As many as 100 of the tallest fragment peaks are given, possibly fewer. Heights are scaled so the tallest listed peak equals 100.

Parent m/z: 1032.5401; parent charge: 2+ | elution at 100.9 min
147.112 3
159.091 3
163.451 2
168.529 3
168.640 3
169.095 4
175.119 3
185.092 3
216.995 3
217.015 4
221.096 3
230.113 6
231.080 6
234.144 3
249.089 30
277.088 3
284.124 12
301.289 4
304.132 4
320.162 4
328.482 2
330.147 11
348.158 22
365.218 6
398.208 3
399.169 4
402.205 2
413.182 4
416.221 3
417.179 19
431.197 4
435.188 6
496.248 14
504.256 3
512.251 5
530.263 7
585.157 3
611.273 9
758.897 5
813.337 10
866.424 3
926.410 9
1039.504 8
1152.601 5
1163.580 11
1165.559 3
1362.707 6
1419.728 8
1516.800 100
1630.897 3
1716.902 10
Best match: M[Oxidation]TVSLPGPILLLSDDSSFR 99%
Mods: oxidation on M1 | Formula: C91H150N22O30S | Calculated monoisotopic mass: 2063.0609 Da | Precursor mass error: +2.3 ppm | Intensity explained: 73% | Bond coverage: 13 of 18 | From protein: Zona pellucida sperm-binding protein 2 (ZP2, Q05996) | Protein positions: 652-670 | Precursor neutral mass: 2063.066 Da | Stretches of unproven order: M1-T2, P8-I9, S13-D14, S16-F18
Peak assignments: 175.119 = y1, 185.092 = b2-CH4SO, 221.096 = a2, 231.080 = b2-H2O, 249.089 = b2, 320.162 = a3, 330.147 = b3-H2O, 348.158 = b3, 365.218 = internal LPGP, 417.179 = b4-H2O, 435.188 = b4, 496.248 = y4, 530.263 = b5-H2O, 611.273 = y5, 758.897 = y14(2+), 813.337 = y7, 926.410 = y8, 1039.504 = y9, 1152.601 = y10, 1362.707 = y12, 1419.728 = y13, 1516.800 = y14, 1716.902 = y16

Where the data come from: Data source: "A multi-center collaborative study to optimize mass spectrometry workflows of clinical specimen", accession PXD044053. The sample was taken from Homo sapiens. The protein sample was treated with trypsin for digestion. Tandem mass spectra were obtained by HCD.